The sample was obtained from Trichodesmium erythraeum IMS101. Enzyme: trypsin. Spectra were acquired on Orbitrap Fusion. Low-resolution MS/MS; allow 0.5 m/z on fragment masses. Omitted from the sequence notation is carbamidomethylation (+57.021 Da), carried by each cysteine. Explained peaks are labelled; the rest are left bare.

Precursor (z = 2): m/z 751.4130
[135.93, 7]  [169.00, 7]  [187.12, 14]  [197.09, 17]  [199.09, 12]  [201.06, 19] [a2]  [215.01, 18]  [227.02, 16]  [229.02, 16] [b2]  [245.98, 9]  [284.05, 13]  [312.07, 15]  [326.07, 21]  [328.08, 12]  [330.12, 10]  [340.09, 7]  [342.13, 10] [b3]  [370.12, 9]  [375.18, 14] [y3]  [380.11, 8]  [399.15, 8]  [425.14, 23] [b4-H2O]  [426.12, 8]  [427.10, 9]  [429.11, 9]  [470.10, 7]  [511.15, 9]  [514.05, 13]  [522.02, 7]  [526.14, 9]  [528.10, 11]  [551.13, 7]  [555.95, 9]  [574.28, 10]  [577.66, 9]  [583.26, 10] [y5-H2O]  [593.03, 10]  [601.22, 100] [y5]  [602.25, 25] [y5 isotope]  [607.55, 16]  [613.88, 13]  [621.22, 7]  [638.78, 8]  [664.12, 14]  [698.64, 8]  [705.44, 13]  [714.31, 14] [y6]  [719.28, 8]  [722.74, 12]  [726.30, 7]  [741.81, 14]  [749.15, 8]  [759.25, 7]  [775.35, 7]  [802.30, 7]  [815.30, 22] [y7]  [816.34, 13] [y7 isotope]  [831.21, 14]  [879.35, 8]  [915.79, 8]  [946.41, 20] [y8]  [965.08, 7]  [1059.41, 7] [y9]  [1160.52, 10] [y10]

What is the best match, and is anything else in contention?
* IDLTLMTIPEVEK, confident, 99%